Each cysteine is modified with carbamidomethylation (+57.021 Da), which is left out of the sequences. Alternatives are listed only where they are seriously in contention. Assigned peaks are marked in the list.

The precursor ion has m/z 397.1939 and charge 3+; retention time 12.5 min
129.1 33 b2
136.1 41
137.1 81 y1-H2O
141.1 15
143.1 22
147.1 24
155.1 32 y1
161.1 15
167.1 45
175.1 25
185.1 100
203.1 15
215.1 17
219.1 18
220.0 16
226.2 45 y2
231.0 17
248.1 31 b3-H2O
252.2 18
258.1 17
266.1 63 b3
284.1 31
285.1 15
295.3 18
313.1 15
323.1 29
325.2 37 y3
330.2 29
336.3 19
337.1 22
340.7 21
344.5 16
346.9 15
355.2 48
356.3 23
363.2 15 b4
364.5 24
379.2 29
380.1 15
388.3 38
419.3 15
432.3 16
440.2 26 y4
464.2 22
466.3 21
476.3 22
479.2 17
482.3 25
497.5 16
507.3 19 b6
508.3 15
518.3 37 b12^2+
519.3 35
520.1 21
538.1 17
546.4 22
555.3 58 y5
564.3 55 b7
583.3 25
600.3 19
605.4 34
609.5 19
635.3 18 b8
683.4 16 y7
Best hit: GAHPSGGADDVAK[+8.0142] (prob. 99%)
Mods: a heavy SILAC label on K13
Formula: C42[13C]6H76N14[15N]2O19
Error: -1.3 ppm
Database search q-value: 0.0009
Protein's organism: Homo sapiens

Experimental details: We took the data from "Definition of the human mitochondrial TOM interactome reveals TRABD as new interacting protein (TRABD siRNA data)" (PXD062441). Material from Homo sapiens was analysed. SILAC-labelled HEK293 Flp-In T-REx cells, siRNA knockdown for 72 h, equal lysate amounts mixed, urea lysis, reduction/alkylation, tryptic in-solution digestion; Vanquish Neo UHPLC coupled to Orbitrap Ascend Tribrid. Experimental condition: strain: HEK293 Flp-In T-REx; material: whole cell lysate; medium: SILAC DMEM high glucose with 10% dialyzed FBS; time: 72 h after siRNA transfection; silac mix: TRABD siRNA versus non-targeting siRNA. The peptides result from digestion with trypsin. The instrument was Orbitrap Ascend, and the fragmentation method was HCD. Expect fragment mass errors of up to 0.5 m/z.